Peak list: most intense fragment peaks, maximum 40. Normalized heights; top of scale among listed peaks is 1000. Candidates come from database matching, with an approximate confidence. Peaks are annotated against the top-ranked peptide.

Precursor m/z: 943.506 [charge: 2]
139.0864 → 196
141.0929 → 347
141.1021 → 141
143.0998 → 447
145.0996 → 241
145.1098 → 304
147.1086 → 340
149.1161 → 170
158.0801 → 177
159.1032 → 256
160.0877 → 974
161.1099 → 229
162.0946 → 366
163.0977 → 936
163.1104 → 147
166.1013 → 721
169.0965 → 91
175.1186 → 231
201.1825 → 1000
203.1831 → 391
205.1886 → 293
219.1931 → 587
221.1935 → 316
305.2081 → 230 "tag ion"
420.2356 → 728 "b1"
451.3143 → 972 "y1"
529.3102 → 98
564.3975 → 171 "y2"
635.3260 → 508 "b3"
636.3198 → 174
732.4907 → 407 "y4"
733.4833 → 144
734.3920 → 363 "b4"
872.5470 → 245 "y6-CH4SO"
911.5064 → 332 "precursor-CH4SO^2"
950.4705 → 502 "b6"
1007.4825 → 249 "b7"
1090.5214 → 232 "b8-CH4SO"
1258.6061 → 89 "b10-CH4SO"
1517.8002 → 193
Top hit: [+304.2054]-DTNVTDGM[+15.9949]PAIK[+304.2054]
Estimated probability: 0.99
Modified residues: an iTRAQ 8-plex tag on the N-terminus, oxidation on M8 and an iTRAQ 8-plex tag on K12
Formula: C66[13C]14H136N20[15N]2O27S
Share of listed intensity explained: 35%
Bonds covered: 8 of 11
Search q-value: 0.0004
Protein: 2,3-bisphosphoglycerate-independent phosphoglycerate mutase (gpmI, B0JLN5)
Location: 157-168
Taxon: Microcystis aeruginosa
Measured neutral mass: 1884.997 Da
Order not fixed by the main ion series: T2-N3, T5-D6, P9-A10

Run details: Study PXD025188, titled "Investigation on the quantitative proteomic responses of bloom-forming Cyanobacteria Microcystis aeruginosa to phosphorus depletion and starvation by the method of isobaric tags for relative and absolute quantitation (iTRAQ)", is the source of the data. Origin (species): Microcystis aeruginosa. Conditions of this sample: strain: FACHB-905; material: cells; medium: BG-11 with varied phosphorus; time: 7 days; mixed conditions: phosphorus 5.4 mg/L (2 replicates), 0.054 mg/L (3 replicates), 0 mg/L (3 replicates); fraction: SCX fraction 5. Protease for the digest: trypsin. Spectra were recorded on Q Exactive HF using HCD fragmentation.